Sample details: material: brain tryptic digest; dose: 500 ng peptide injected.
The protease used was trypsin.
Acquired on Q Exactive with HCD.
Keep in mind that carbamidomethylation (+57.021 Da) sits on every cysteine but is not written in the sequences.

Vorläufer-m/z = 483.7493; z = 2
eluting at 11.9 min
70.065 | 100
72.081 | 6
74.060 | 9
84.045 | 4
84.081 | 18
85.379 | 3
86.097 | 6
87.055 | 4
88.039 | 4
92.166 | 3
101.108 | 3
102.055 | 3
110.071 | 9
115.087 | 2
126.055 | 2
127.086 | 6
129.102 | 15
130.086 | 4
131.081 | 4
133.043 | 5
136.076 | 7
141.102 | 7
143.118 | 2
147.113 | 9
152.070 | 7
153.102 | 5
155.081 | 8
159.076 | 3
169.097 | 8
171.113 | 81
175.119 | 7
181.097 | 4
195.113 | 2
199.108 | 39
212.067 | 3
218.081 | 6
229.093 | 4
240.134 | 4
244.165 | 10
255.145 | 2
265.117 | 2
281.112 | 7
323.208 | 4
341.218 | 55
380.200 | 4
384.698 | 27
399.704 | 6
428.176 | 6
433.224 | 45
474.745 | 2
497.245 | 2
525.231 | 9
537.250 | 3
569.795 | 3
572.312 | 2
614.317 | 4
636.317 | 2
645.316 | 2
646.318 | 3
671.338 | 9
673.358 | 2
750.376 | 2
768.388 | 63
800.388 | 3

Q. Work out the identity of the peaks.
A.
- 147.113: y1
- 244.165: y2
- 341.218: y3
- 614.317: y6
- 671.338: y7
- 768.388: y8
- 384.698: y8++
- 433.224: y9++
- 199.108: b2
- 129.102: y1-H2O
- 130.086: y1-NH3
- 323.208: y3-H2O
- 750.376: y8-H2O
- 181.097: b2-H2O
- 74.060: a1
- 171.113: a2
- 474.745: precursor-H2O++
- 127.086: int(PG-CO)
- 155.081: int(PG)
- 195.113: int(PP)
- 428.176: int(PGSGE)
- 525.231: int(PPGSGE)
- 70.065: immonium P
- 84.045: immonium E-H2O
- 84.081: immonium K-NH3
- 101.108: immonium K
- 102.055: immonium E

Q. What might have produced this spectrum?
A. TPPGSGEPPK (0.99)

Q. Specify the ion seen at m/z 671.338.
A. Ion y7 is the peak at m/z 671.338: the last 7 residues (GSGEPPK), charge 1+.

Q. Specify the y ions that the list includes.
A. y1, y2, y3, y6, y7, y8 and y9.

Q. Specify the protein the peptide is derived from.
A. Microtubule-associated protein tau (Mapt, P10637), residues 473 to 482.

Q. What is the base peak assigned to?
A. m/z 70.065 is assigned as immonium P, that is, the immonium ion of proline.